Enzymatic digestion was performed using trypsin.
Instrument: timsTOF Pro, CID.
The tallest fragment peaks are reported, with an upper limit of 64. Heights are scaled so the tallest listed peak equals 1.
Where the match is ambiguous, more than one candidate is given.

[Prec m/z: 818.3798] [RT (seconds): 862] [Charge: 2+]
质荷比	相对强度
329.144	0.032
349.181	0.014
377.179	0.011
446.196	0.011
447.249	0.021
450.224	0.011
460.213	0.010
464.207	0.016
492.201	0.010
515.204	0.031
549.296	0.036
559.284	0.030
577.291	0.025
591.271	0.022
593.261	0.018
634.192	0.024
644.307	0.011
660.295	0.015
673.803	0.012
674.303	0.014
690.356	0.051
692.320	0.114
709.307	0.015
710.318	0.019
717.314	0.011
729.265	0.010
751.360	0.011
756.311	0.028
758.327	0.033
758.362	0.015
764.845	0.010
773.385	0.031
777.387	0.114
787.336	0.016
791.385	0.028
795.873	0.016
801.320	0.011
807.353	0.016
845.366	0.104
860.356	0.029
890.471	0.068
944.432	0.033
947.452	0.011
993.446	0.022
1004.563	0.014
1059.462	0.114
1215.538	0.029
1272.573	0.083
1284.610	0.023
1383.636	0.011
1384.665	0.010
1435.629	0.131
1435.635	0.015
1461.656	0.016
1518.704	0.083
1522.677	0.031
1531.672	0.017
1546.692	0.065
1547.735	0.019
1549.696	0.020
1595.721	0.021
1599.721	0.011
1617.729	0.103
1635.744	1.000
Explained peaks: int(GGVD) 329.144; int(YGGV) 377.179; b5-H2O+ 460.213; y8-NH3++ 464.207; y4+ 515.204; a6+ 549.296; b6-H2O+ 559.284; b6+ 577.291; b7-H2O+ 674.303; b7+ 692.320; y13-H2O++ 709.307; y6+ 758.327; b14-H2O++ 764.845; b8-H2O+ 773.385; b8+ 791.385; y7+ 845.366; y8+ 944.432; b10+ 993.446; y9+ 1059.462; y11+ 1215.538; y12+ 1272.573; b13+ 1383.636; y13+ 1435.635; a14+ 1518.704; y14+ 1522.677; b14+ 1546.692; parent+ 1635.744
Assignment: LSYGGVDVSDKFDYA (prob. 99%)
Modified residues: none; Formula: C74H106N16O26; Precursor error: -0.8 ppm; Explained intensity: 67%; Specificity: one end was not made by the enzyme; Order not shown by the fragments: G5-V6, F12-D13